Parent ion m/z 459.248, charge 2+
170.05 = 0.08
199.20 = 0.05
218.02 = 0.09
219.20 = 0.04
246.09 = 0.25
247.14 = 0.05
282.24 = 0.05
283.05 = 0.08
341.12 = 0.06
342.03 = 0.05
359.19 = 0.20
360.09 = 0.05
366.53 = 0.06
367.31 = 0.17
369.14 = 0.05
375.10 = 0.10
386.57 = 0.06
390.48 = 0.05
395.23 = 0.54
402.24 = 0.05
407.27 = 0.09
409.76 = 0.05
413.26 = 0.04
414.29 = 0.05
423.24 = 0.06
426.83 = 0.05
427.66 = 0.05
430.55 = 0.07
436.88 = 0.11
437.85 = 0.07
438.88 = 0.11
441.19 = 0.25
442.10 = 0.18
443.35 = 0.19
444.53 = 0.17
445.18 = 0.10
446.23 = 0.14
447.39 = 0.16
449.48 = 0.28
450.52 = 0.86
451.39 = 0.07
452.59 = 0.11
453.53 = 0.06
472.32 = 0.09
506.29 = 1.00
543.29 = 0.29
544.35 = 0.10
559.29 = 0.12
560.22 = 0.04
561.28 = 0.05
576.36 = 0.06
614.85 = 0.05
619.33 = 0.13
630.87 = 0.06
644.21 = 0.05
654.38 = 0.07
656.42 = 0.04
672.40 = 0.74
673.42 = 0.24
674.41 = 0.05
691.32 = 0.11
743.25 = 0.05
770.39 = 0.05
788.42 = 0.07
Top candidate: NMEALLAR - 0.99
Mods: none
Calculated mass: 916.4800 Da
Explained intensity: 38%
Observed mass: 916.481 Da
Peak assignments:
- a2, 218.02
- b2 or y2, 246.09
- y3, 359.19
- y3 iso1, 360.09
- b3, 375.10
- y7 2+, 402.24
- b4, 446.23
- parent-H2O 2+, 450.52
- y4, 472.32
- y5, 543.29
- y5 iso1, 544.35
- b5, 559.29
- b5 iso1, 560.22
- y6, 672.40
- y6 iso1, 673.42

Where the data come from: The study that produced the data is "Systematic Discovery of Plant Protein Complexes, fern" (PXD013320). Taxonomy: Ceratopteris richardii. Recorded for this sample: run type: fraction series; material: frond extract; extract: native extract, size exclusion chromatography. The enzyme used for digestion was trypsin. Note that the instrument was Orbitrap Fusion. MS2 resolution: low (0.5 m/z tolerance).